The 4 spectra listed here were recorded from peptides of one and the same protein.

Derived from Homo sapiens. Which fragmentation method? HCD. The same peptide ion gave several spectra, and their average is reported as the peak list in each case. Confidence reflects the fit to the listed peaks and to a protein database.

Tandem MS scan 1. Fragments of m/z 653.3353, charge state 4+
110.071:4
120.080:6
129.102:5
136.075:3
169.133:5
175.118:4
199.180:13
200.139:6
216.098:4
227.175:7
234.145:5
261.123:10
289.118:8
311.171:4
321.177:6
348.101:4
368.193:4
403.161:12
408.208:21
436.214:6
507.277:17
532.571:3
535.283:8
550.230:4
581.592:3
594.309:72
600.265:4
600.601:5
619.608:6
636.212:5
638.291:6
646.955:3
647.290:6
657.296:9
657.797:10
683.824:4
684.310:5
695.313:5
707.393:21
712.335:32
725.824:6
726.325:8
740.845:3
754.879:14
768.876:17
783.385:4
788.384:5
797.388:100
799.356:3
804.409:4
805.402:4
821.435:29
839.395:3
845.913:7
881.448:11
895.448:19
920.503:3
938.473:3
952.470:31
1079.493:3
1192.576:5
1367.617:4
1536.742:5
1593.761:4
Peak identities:
- Imm-H, 110.071
- y1-18, 129.102
- a2, 199.180
- b2, 227.175
- y2, 234.145
- int(PVN), 311.171
- y3, 321.177
- int(GPVN), 368.193
- int(LC[Carbamidomethyl]E), 403.161
- y4, 408.208
- y5, 507.277
- y6, 594.309
- b11^2, 683.824
- y7, 707.393
- b12^2, 712.335
- b13^2, 768.876
- b14-18^2, 788.384
- b14^2, 797.388
- y8-17, 804.409
- y8-17 M+1, 805.402
- y8, 821.435
- b15^2, 845.913
- b16^2, 895.448
- y9, 920.503
- b17^2, 952.470
- y22^2, 1192.576
- b13, 1536.742
- b14, 1593.761
Top candidate: LLEGEEHRLC[Carbamidomethyl]EGIGPVNISVSSSK, 0.99

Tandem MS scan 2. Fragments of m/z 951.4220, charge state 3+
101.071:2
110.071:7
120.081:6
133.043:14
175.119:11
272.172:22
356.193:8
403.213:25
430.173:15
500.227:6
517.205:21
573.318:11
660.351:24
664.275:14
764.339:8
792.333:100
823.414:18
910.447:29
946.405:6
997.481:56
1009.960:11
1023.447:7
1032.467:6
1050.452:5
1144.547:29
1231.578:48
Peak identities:
- Imm-Q, 101.071
- Imm-H, 110.071
- Imm-F, 120.081
- Imm-C(cam), 133.043
- y1, 175.119
- y2, 272.172
- y3, 403.213
- b3, 430.173
- int(HSFQ), 500.227
- b4, 517.205
- y5, 573.318
- y6, 660.351
- b5, 664.275
- a6, 764.339
- b6, 792.333
- y7, 823.414
- y8, 910.447
- b8, 946.405
- y9, 997.481
- y10, 1144.547
- y11, 1231.578
Top candidate: [Acetyl]-SYHSFQPGSRC[Carbamidomethyl]GSQSFSSYSAVMPR, 0.99

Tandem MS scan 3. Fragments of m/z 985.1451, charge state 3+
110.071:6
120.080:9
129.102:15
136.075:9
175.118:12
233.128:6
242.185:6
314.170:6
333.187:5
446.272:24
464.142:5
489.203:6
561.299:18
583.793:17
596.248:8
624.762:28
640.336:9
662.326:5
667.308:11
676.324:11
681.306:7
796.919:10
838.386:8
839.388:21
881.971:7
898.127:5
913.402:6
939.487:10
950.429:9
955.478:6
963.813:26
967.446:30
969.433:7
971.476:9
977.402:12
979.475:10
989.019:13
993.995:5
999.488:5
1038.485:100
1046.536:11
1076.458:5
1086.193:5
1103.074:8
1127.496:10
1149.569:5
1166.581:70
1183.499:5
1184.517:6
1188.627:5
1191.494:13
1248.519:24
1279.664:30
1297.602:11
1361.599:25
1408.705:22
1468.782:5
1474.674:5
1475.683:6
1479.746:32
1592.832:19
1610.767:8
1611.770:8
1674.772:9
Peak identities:
- Imm-Y, 136.075
- y1, 175.118
- int(IK), 242.185
- int(IAE), 314.170
- y3, 333.187
- y4, 446.272
- b4, 464.142
- b8^2, 489.203
- y5, 561.299
- y10^2, 583.793
- b10^2, 596.248
- b11^2, 624.762
- y11^2, 640.336
- y6, 676.324
- b12^2, 681.306
- y14^2, 796.919
- y7, 839.388
- y16^2, 881.971
- b8-64, 913.402
- y17^2, 939.487
- y8-17, 950.429
- precursor-64^3, 963.813
- y8, 967.446
- b8, 977.402
- precursor-17^3, 979.475
- y18^2, 989.019
- b18^2, 993.995
- y9, 1038.485
- y19^2, 1046.536
- b9, 1076.458
- y20^2, 1103.074
- b10-64, 1127.496
- y10, 1166.581
- b11-64, 1184.517
- b10, 1191.494
- b11, 1248.519
- y11, 1279.664
- b12-64, 1297.602
- b12, 1361.599
- y12, 1408.705
- b13, 1474.674
- b13 M+1, 1475.683
- y13, 1479.746
- y14, 1592.832
- b15-64, 1610.767
- b15-64 M+1, 1611.770
- b15, 1674.772
Top candidate: M[Oxidation]DNSRELDVDGIIAEIKAQYDDIASR, 0.99

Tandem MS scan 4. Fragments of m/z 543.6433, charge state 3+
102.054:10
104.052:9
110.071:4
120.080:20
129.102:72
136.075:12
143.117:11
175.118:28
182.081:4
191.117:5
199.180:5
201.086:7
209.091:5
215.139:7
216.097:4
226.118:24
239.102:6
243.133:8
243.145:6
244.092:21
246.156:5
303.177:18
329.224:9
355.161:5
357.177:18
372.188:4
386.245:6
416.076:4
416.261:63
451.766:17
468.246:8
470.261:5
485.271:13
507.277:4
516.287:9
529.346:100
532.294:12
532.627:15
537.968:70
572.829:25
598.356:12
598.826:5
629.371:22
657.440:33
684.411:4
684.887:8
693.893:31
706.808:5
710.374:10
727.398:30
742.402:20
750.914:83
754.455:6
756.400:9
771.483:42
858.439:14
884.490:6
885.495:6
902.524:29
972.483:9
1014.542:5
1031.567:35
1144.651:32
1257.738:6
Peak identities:
- Imm-E, 102.054
- Imm-M, 104.052
- y1, 175.118
- int(EI-28), 215.139
- int(NE-28), 216.097
- b2-17, 226.118
- int(EI), 243.133
- b2, 243.145
- int(NE), 244.092
- y2, 303.177
- y5^2, 329.224
- b3-17, 355.161
- int(NEI), 357.177
- b3, 372.188
- y6^2, 386.245
- y3, 416.261
- y7^2, 451.766
- b4-17, 468.246
- int(NEIL), 470.261
- b4, 485.271
- y8-18^2, 507.277
- y8^2, 516.287
- y4, 529.346
- precursor-17^3, 537.968
- y9^2, 572.829
- b5, 598.356
- b10-17^2, 598.826
- y10^2, 629.371
- y5, 657.440
- y11-18^2, 684.887
- y11^2, 693.893
- b6-17, 710.374
- b6, 727.398
- y12-17^2, 742.402
- y12^2, 750.914
- y6-17, 754.455
- y6, 771.483
- b7, 858.439
- y7-17, 885.495
- y7, 902.524
- b8, 972.483
- y8-17, 1014.542
- y8, 1031.567
- y9, 1144.651
- y10, 1257.738
Top candidate: KNEILEMNKLIQR, 0.99

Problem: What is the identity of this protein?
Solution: Keratin, type II cuticular Hb2 (KRT82, Q9NSB4).

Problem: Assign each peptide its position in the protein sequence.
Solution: SYHSFQPGSRCGSQSFSSYSAVMPR (2-26), MDNSRELDVDGIIAEIKAQYDDIASR (277-302), KNEILEMNKLIQR (333-345), LLEGEEHRLCEGIGPVNISVSSSK (423-446).

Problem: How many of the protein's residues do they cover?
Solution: Sequence coverage: 88/513 residues, 17%.